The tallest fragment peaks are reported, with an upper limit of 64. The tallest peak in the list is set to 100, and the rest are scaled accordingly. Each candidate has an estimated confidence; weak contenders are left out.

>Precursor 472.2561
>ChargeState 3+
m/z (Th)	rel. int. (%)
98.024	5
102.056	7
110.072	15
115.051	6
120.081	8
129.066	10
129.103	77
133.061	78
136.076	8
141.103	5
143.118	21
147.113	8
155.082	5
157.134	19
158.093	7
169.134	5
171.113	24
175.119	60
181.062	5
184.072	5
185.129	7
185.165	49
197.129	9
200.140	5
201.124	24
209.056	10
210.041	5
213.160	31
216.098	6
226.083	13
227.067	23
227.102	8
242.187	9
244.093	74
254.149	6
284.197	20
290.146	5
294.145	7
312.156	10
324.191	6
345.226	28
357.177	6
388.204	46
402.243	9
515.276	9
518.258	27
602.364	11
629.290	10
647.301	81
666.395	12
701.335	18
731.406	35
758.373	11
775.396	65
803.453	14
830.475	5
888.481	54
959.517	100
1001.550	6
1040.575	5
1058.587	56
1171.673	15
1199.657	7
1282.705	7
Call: DQIVALKEEVDR
Conf.: 99%
Modifications: none | Chemical formula: C60H103N17O22 | Share of listed intensity explained: 64% | Cleavages seen: 9 of 11 | Observed mass: 1413.746 Da
Peaks accounted for: 102.056 -> imm. E, 143.118 -> internal VA-CO, 157.134 -> internal AL-CO, 158.093 -> y1-NH3+, 171.113 -> internal VA, 175.119 -> y1+, 185.129 -> internal AL, 185.165 -> internal IV-CO, 213.160 -> internal IV, 216.098 -> a2+, 226.083 -> b2-H2O+, 227.067 -> b2-NH3+, 242.187 -> internal LK, 244.093 -> b2+, 284.197 -> internal IVA, 290.146 -> y2+, 357.177 -> b3+, 388.204 -> y6++, 518.258 -> y4+, 629.290 -> y5-H2O+, 647.301 -> y5+, 758.373 -> y6-NH3+, 775.396 -> y6+, 888.481 -> y7+, 959.517 -> y8+, 1040.575 -> y9-H2O+, 1058.587 -> y9+, 1171.673 -> y10+, 1282.705 -> y11-NH3+

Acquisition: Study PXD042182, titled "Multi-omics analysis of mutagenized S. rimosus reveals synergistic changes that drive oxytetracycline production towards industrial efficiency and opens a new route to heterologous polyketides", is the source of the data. The analysed material came from Streptomyces rimosus subsp. rimosus. Experimental condition: material: cells. Digestion: trypsin. MS/MS acquired on Q Exactive HF. Fragment peaks have been charge-reduced to 1+ wherever their charge could be determined.